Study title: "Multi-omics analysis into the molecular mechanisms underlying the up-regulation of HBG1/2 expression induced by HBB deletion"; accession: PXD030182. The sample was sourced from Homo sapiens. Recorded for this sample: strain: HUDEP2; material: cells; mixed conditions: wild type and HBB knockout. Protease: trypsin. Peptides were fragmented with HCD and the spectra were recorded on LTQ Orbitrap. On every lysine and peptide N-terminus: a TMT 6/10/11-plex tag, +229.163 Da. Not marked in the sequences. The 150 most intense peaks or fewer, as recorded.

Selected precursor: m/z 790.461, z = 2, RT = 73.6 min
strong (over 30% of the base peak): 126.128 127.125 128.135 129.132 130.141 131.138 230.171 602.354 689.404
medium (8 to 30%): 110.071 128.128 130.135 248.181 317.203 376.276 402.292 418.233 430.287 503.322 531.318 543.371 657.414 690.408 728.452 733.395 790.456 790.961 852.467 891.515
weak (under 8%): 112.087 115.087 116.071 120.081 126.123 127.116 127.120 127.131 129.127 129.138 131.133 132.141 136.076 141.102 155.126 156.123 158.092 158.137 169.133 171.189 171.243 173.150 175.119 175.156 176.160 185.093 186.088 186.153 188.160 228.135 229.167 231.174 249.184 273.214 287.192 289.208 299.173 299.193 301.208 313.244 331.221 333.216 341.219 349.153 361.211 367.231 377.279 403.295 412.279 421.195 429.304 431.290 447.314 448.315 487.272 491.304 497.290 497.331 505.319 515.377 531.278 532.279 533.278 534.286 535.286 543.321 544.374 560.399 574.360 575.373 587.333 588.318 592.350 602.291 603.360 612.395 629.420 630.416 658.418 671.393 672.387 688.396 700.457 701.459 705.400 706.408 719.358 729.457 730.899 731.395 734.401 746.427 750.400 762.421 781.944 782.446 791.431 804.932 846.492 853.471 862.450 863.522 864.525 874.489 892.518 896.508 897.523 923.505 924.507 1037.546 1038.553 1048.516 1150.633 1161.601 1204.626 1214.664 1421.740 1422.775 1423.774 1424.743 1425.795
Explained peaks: 126.123 [tag reporter], 126.128 [tag reporter], 127.120 [tag reporter], 127.125 [tag reporter], 127.131 [tag reporter], 128.128 [tag reporter], 128.135 [tag reporter], 129.127 [tag reporter], 129.132 [tag reporter], 129.138 [tag reporter], 130.135 [tag reporter], 130.141 [tag reporter], 131.133 [tag reporter], 131.138 [tag reporter], 132.141 [tag reporter iso1], 136.076 [immonium Y], 158.092 [int. NA-CO], 185.093 [int. PS], 186.088 [int. NA], 228.135 [int. LN], 230.171 [tag ion], 231.174 [tag ion iso1], 289.208 [a1], 299.173 [int. LNA], 317.203 [b1], 341.219 [int. ILN], 349.153 [int. NAY], 376.276 [y1], 377.279 [y1 iso1], 402.292 [a2], 403.295 [a2 iso1], 412.279 [b2-H2O], 430.287 [b2], 431.290 [b2 iso1], 505.319 [y2], 515.377 [a3], 543.371 [b3], 544.374 [b3 iso1], 592.350 [y3], 629.420 [a4], 657.414 [b4], 658.418 [b4 iso1], 671.393 [y4-H2O], 689.404 [y4], 690.408 [y4 iso1], 700.457 [a5], 701.459 [a5 iso1], 728.452 [b5], 729.457 [b5 iso1], 781.944 [parent-NH3 2+], 782.446 [parent-NH3 2+ iso1], 790.456 [parent 2+], 790.961 [parent 2+ iso1], 852.467 [y5], 853.471 [y5 iso1], 863.522 [a6], 864.525 [a6 iso1], 874.489 [b6-NH3], 891.515 [b6], 892.518 [b6 iso1], 923.505 [y6], 924.507 [y6 iso1], 1037.546 [y7], 1038.553 [y7 iso1], 1150.633 [y8]
Peptide call: SILNAYPSEK (confidence 99%)
Modifications: only the fixed ones; Formula: C66[13C]8H120N14[15N]2O21; Calculated monoisotopic mass: 1578.9023 Da; Matched intensity: 78%; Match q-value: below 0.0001; From protein: Sacsin (SACS, Q9NZJ4); Observed mass: 1578.907 Da; Order not fixed by the main ion series: none